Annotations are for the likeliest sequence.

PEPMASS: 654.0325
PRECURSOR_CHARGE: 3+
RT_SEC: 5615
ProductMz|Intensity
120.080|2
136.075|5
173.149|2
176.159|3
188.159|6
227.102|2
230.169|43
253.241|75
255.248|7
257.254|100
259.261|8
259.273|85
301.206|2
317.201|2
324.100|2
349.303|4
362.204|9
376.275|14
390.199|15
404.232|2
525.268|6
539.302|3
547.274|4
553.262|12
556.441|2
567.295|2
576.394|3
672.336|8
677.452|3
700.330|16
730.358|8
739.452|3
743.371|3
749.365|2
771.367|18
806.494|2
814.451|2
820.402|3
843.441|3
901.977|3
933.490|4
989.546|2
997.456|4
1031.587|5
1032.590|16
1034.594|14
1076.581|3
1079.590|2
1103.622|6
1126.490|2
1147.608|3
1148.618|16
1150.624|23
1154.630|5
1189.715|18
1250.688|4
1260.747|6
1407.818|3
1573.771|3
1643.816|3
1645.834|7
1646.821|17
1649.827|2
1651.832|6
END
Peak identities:
- 376.28: y1 +K[+229.1629]
- 1189.72: y6
- 1260.75: y7 +A
- 1407.82: y8 +F
- 390.20: b1 +[+229.1629]-C[+57.0215]
- 553.26: b2 +Y
- 700.33: b3 +F
- 771.37: b4 +A
- 997.46: b6 +PE
- 362.20: a1
- 525.27: a2
- 672.34: a3
- 743.37: a4
- 814.45: internal PEETK[+229.1629]
- 120.08: immonium F
- 136.08: immonium Y
- 230.17: whole tag
Assignment: [+229.1629]-C[+57.0215]YFAPEETK[+229.1629]K[+229.1629] [0.99]
PTMs: a TMT 6/10/11-plex tag on the N-terminus, carbamidomethylation on C1, a TMT 6/10/11-plex tag on K9 and a TMT 6/10/11-plex tag on K10
Theoretical neutral mass: 1959.0744 Da
Mass error: +0.6 ppm
Bond coverage: 6 of 9
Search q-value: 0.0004
From protein: Prostaglandin-H2 D-isomerase / glutathione transferase (MGAL_10B007051, A0A8B6CQI6)
Protein's organism: Mytilus galloprovincialis
Observed mass: 1959.076 Da
Order taken from the database: P5-E6, E7-K9

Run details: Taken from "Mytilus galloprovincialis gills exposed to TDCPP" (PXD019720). The sample originates from Mytilus galloprovincialis. Sample conditions: run type: fraction series; material: gills; mixed conditions: control, solvent control (acetone) and TDCPP 10 µg/L at 7 and 28 days; extract: high pH reversed-phase peptide fraction; fraction: fraction 5. The protease here was trypsin. Acquired on LTQ Orbitrap Elite.